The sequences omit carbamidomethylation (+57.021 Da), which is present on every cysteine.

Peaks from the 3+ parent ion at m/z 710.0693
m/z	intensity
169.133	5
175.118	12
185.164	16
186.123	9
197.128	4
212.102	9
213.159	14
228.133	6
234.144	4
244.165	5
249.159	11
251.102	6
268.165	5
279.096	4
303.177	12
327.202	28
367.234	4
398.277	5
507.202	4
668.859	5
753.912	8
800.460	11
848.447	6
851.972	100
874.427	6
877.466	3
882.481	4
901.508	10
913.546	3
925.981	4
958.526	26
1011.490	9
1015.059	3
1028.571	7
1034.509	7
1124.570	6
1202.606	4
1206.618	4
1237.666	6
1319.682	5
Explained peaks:
169.133	internal VP-28
175.118	y1
185.164	a2
197.128	internal VP
212.102	internal PN
213.159	b2
228.133	internal LN
268.165	internal PVA
327.202	b3
367.234	internal VPVA
668.859	y11^2
753.912	y13^2
851.972	y15^2
901.508	y16^2
958.526	y17^2
1319.682	y11-17
Top candidate: VLNVPVAVIAGNRPNYLYR [0.90]
PTMs: none | Chemical formula: C98H158N28O25 | Calculated mass: 2127.1953 Da | Intensity explained: 65% | Cleavages seen: 6 of 18 | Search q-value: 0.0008 | Protein: Protein O-linked-mannose beta-1,2-N-acetylglucosaminyltransferase 1 (POMGNT1, Q8WZA1) | Observed mass: 2127.186 Da | Stretches of unproven order: V1-L2, P5-V6, A7-V8, I9-Y18

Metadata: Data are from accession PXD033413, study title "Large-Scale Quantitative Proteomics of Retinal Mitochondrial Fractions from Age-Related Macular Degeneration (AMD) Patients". The analysed material came from Homo sapiens. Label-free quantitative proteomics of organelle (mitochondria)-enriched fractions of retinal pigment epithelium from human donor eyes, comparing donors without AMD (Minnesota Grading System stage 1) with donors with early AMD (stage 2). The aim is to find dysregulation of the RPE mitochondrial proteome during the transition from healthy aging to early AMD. Conditions of this sample: material: retinal pigment epithelium, organelle-enriched fraction; clinical group: early AMD (Minnesota Grading System stage 2). The digesting enzyme was trypsin. Instrument = Orbitrap Fusion Lumos.